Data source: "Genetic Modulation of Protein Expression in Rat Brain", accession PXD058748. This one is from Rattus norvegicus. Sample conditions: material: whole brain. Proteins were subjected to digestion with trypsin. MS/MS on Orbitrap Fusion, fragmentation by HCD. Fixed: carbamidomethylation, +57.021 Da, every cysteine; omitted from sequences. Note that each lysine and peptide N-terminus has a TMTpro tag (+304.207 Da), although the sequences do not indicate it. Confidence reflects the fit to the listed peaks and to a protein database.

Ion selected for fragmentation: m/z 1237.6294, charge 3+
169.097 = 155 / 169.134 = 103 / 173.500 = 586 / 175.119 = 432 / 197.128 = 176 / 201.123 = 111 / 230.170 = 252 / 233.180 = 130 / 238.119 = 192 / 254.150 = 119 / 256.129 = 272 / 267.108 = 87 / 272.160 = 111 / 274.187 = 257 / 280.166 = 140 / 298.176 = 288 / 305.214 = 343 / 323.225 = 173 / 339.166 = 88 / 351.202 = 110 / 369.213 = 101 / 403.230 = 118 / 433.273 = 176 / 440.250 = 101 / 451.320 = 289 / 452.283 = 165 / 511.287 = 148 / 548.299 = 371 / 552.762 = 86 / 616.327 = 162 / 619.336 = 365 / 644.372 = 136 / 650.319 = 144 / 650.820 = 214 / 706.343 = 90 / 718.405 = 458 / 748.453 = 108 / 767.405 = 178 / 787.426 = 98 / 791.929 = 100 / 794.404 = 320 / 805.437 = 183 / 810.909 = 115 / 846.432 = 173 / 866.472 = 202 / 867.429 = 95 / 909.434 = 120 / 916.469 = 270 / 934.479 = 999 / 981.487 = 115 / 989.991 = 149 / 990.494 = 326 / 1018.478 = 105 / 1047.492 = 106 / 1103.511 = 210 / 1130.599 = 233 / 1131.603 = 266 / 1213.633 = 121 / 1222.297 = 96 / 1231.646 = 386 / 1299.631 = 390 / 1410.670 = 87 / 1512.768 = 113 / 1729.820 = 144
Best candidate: QDAVSEPVTPASLAALQSDVQPVGHDYVEEVR - 90%
PTMs: only the fixed ones
Monoisotopic mass: 3709.8760 Da
Precursor error: -2.6 ppm
Intensity explained: 66%
Backbone bonds with an ion: 15 of 31
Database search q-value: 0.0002
Protein: Zinc finger RNA-binding protein (Zfr, Q562A2)
Protein positions: 541-572
Species: Rattus norvegicus
Residues whose order the peaks leave open: P7-V8, P10-Q21, P22-V23, G24-H25, Y27-E29
Explained peaks:
m/z 169.097: internal PA
m/z 169.134: internal PV-28
m/z 175.119: y1
m/z 197.128: internal PV
m/z 201.123: internal VT
m/z 238.119: internal PAS-18
m/z 254.150: internal PVG
m/z 256.129: internal PAS
m/z 272.160: internal ASL
m/z 274.187: y2
m/z 280.166: internal PVT-18
m/z 298.176: internal PVT
m/z 305.214: tag ion
m/z 369.213: internal VTPA
m/z 403.230: y3
m/z 433.273: b1
m/z 440.250: internal PASLA
m/z 511.287: internal PASLAA
m/z 548.299: b2
m/z 619.336: b3
m/z 650.319: y11^2+
m/z 650.820: y11^2+ iso1
m/z 718.405: b4
m/z 787.426: b5-18
m/z 794.404: y6
m/z 805.437: b5
m/z 909.434: y7
m/z 916.469: b6-18
m/z 934.479: b6
m/z 1103.511: y9
m/z 1130.599: b8
m/z 1131.603: b8 iso1
m/z 1213.633: b9-18
m/z 1231.646: b9
m/z 1299.631: y11
m/z 1410.670: y12-17